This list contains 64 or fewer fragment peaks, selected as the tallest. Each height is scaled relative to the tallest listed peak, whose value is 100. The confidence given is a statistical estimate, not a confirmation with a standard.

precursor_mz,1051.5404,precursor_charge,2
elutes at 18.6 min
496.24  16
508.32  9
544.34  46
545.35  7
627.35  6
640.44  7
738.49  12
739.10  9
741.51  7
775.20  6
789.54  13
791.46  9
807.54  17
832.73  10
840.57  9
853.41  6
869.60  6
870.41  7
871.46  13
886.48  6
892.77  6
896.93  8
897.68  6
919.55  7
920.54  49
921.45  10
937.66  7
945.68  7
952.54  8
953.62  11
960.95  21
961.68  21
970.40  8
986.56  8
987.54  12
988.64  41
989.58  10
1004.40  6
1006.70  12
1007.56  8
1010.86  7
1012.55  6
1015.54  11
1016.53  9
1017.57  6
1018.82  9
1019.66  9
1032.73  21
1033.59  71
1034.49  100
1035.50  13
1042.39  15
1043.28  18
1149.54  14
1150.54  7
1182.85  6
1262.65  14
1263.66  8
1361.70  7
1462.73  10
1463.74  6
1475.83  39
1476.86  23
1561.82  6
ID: LVAEKVTVITKHNDDEQY 99%
Modified residues: none
Theoretical neutral mass: 2101.0691 Da
Error: -1.4 ppm
Share of listed intensity explained: 21%
Order not fixed by the main ion series: L1-V2, A3-K5, T10-K11, H12-D15, E16-Y18
Annotated peaks:
920.54: y7
1149.54: y9
1262.65: y10
1361.70: y11
1462.73: y12
1561.82: y13
945.68: y16++
640.44: b6
741.51: b7
840.57: b8
953.62: b9
1182.85: b11
832.73: b15++
921.45: y7 M+1
1150.54: y9 M+1
1263.66: y10 M+1
1463.74: y12 M+1

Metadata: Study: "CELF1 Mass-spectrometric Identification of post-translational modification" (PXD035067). Source species: Homo sapiens. GFP-trap immunoprecipitation of GFP-CELF1, SDS-PAGE gel excision (50-120 kDa), trypsin or chymotrypsin digestion; nano-LC C18 45 min gradient, Orbitrap Fusion Lumos DDA top 30, CID ion trap MS/MS; Mascot search with phospho and GlyGly modifications. Recorded for this sample: strain: MCF-10A; material: cells, GFP-CELF1 immunoprecipitate gel band; genotype: overexpression of GFP-tagged wild-type CELF1; extract: chymotrypsin digest. Proteolysis: chymotrypsin. These are CID spectra acquired on Orbitrap Fusion Lumos. The fragment scans are low resolution (about ±0.5 m/z).